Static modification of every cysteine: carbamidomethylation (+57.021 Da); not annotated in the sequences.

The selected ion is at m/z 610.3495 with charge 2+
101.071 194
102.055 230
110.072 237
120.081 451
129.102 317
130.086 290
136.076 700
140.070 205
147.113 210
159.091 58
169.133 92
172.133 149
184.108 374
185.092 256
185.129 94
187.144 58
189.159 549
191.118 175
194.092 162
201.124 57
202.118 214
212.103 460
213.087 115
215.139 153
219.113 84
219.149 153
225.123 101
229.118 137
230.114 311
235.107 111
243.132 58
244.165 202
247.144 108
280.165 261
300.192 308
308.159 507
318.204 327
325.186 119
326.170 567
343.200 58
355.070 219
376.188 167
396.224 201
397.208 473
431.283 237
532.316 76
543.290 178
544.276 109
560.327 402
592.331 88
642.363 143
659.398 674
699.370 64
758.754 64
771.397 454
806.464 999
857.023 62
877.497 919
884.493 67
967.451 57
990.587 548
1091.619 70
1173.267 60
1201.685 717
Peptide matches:
  QTIRM[Oxidation]WLKK, probable, 85%
  something unlisted, unlikely, 15%
PTMs: oxidation on M5
Formula: C55H94N16O13S
Calculated mass: 1218.6907 Da
Precursor error: -5.1 ppm
Cleavages seen: 4 of 8
Source protein: Sodium leak channel NALCN (nalcn, A0A8M2BF56)
Taxon: Danio rerio
Precursor neutral mass: 1218.684 Da
Order not shown by the fragments: R4-K8
Explained peaks: y1 (147.11), y6 (877.50), y7 (990.59), y8 (1091.62), b2 (230.11), b3 (343.20), y1-H2O (129.10), y1-NH3 (130.09), b2-H2O (212.10), b2-NH3 (213.09), b3-H2O (325.19), b3-NH3 (326.17), a1 (101.07), a2 (202.12), W immonium (159.09)

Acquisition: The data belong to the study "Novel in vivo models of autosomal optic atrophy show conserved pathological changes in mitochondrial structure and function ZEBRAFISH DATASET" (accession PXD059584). The biological source of the sample is Danio rerio. Sample details: material: larval heads. Cleaved with trypsin. Instrument used: Q Exactive. Charge deconvolution was applied to those fragments whose charge was readable.